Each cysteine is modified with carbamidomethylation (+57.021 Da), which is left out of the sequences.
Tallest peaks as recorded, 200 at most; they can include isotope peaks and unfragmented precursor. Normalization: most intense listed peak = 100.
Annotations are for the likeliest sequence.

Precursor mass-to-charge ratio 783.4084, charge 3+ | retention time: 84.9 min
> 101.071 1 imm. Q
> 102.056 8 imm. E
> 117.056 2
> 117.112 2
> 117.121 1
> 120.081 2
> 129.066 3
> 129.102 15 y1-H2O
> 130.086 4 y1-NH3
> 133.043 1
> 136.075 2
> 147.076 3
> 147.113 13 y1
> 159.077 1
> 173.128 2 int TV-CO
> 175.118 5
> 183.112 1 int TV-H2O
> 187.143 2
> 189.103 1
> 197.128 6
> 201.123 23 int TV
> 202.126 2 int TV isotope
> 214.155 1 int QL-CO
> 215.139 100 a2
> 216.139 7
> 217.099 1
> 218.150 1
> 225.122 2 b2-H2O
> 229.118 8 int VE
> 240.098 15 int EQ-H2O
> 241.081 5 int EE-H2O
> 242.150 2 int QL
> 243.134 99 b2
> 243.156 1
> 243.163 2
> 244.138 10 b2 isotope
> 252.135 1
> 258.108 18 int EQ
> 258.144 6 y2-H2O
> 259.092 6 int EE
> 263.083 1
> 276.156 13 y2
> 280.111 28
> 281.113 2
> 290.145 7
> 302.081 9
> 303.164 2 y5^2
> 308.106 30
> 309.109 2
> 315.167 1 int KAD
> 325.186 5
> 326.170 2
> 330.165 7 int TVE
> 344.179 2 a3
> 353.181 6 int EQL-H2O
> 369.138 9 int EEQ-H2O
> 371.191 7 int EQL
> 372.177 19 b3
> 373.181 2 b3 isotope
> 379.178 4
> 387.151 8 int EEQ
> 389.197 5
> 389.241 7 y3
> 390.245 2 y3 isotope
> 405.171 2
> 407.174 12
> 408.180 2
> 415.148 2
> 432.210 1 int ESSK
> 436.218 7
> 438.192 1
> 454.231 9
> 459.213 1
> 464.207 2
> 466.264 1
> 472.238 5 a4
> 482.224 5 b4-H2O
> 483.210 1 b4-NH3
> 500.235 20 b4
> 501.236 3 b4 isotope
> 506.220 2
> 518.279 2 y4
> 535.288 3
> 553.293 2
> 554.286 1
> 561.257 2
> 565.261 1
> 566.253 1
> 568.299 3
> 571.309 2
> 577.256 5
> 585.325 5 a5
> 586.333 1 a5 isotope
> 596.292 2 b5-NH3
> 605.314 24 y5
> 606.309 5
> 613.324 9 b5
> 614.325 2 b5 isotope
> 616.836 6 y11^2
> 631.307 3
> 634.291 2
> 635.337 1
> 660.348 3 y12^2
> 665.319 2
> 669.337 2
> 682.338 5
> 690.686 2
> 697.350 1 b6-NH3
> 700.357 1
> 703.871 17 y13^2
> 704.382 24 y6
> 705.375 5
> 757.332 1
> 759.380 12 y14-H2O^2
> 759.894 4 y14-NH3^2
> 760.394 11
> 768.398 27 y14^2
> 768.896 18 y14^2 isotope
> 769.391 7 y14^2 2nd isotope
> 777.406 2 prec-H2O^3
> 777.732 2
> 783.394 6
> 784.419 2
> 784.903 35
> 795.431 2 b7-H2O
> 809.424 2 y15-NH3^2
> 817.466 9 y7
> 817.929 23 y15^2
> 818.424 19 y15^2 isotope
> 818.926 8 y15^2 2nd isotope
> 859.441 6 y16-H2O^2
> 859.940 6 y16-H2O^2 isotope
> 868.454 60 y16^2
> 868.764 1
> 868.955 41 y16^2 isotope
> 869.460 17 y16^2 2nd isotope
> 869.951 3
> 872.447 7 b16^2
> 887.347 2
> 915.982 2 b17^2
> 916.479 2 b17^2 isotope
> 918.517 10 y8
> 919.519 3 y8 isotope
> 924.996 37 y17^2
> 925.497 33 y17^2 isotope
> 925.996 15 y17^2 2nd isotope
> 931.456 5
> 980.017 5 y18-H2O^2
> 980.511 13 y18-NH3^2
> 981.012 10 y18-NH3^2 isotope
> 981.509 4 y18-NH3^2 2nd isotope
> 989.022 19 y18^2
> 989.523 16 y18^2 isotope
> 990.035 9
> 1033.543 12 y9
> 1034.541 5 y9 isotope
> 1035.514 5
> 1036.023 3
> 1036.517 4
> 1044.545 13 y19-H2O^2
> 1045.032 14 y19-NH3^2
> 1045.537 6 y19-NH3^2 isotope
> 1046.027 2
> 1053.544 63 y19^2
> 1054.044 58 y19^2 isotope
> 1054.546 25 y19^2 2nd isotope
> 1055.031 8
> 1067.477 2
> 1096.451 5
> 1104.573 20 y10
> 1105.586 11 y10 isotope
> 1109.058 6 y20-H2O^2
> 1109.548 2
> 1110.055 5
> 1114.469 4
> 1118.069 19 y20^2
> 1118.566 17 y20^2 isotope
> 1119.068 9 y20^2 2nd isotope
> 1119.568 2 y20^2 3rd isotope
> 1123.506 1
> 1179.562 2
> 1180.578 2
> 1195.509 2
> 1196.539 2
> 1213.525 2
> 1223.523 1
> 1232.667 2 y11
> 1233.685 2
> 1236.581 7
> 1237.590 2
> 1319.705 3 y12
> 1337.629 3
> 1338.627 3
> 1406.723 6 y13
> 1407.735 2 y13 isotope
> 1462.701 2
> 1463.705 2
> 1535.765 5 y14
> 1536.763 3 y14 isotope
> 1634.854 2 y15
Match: LEEQLTVESSKADTLVSEIEK (confidence 0.99)
Modifications: none
Elemental formula: C100H170N24O40
Theoretical neutral mass: 2347.2006 Da
Precursor error: +1.2 ppm
Share of listed intensity explained: 77%
Cleavages seen: 20 of 20
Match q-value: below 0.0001
Measured neutral mass: 2347.203 Da

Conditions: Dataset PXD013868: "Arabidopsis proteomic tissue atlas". Taxon: Arabidopsis thaliana. The sample: strain: Columbia-0; genotype: wild type. Protease for the digest: trypsin. MS2 spectra: HCD, acquired on Q Exactive HF.